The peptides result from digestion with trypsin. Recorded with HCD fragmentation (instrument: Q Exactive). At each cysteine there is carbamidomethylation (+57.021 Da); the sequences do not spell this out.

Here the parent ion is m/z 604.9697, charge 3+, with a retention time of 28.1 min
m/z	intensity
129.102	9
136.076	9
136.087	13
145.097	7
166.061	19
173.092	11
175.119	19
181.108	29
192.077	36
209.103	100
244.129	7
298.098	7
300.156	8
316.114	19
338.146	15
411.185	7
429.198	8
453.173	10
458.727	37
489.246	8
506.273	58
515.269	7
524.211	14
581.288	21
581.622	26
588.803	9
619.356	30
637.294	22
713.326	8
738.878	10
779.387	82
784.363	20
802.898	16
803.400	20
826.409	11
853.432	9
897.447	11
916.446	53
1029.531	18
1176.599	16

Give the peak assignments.
175.119 [y1+] | 506.273 [y4+] | 619.356 [y5+] | 779.387 [y6+] | 916.446 [y7+] | 458.727 [y7++] | 1029.531 [y8+] | 515.269 [y8++] | 1176.599 [y9+] | 588.803 [y9++] | 802.898 [y13++] | 581.288 [y14+++] | 209.103 [b2+] | 338.146 [b3+] | 453.173 [b4+] | 524.211 [b5+] | 637.294 [b6+] | 784.363 [b7+] | 897.447 [b8+] | 489.246 [y4-NH3+] | 181.108 [a2+] | 298.098 [int HC] | 300.156 [int DAI] | 316.114 [int EDA] | 411.185 [int LHC] | 429.198 [int EDAI] | 136.076 [Imm-Y] | 581.622 [y14+++ 13C] | 803.400 [y13++ 13C]

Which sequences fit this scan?
AHEDAIFLHCLPAYR
Certainty: confident, 99%